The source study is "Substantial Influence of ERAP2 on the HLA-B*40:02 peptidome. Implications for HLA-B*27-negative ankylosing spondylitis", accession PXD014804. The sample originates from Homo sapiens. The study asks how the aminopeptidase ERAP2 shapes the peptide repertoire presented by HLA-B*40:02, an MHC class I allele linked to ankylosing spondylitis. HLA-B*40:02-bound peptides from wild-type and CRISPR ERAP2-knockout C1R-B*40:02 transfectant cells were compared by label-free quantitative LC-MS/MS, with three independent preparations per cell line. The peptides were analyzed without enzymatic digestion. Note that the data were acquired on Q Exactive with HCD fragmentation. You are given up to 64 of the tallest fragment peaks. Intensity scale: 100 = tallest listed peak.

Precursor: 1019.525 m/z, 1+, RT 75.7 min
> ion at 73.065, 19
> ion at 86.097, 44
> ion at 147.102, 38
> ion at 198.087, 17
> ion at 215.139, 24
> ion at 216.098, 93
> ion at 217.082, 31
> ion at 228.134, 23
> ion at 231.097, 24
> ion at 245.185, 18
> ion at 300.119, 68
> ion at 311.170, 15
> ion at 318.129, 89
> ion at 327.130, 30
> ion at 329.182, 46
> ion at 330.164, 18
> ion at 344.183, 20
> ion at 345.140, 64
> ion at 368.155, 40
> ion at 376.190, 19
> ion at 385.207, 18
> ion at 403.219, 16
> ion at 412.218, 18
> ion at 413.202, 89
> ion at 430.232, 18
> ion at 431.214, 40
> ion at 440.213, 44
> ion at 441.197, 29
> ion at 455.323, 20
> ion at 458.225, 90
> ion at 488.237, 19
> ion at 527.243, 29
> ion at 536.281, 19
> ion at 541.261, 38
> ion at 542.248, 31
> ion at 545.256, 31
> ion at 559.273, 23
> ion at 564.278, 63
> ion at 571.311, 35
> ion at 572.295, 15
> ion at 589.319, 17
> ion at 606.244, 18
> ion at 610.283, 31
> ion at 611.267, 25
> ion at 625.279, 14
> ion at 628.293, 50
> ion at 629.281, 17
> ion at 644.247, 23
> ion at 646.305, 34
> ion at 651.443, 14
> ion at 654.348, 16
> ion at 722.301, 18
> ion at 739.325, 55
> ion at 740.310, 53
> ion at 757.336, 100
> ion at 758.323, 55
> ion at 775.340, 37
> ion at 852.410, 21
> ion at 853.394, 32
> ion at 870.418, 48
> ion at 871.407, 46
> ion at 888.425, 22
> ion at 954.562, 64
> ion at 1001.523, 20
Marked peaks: y2 +LL 245.185 | y5 +NTE 589.319 | b2 +SE 217.082 | b3 +T 318.129 | b4 +I 431.214 | b5 +N 545.256 | b6 +T 646.305 | b7 +E 775.340 | b8 +L 888.425 | y5-H2O 571.311 | y5-NH3 572.295 | b4-H2O 413.202 | b5-H2O 527.243 | b6-H2O 628.293 | b6-NH3 629.281 | b7-H2O 757.336 | b7-NH3 758.323 | b8-H2O 870.418 | b8-NH3 871.407 | a4 403.219 | precursor-H2O 1001.523 | int. TIN-H2O 311.170 | int. NTE-H2O 327.130 | int. TIN 329.182 | int. ETI 344.183 | int. NTE 345.140 | int. TINT 430.232 | int. ETIN 458.225 | imm(L/I) 86.097
Hits:
#1 SETINTELL | 99%
Mods: none
Explained intensity: 52%
From protein: DNA-dependent protein kinase catalytic subunit (PRKDC, P78527)
Taxon: Homo sapiens
Neutral mass: 1018.518 Da